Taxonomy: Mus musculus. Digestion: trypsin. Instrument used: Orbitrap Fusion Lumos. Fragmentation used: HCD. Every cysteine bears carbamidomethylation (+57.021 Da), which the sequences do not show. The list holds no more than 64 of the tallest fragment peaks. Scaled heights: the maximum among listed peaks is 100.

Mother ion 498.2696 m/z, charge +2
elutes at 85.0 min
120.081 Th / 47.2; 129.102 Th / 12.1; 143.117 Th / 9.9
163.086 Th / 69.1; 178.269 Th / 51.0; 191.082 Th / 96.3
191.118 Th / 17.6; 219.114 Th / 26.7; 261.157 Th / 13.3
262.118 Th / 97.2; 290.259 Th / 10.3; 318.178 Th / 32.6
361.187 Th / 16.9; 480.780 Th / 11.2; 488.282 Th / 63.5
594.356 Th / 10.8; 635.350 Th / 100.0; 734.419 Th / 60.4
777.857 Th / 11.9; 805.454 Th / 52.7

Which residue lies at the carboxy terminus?
Lysine, i.e. K.

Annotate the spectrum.
635.350 is y6, 262.118 is b2, 191.082 is b1, 163.086 is a1, 488.282 is y5, 734.419 is y7, 805.454 is y8, 120.081 is immonium F, 318.178 is y3, 361.187 is b3, 261.157 is y2, 129.102 is y1-18

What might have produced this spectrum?
1) [Carbamyl]-FAVFGLGNK, probability 0.90

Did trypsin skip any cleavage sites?
The peptide contains none.

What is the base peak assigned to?
That's y6 at m/z 635.350, in other words the last 6 residues (FGLGNK), charge 1+.

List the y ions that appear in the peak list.
y2, y3, y5, y6, y7 and y8.

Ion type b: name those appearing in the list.
b1, b2 and b3.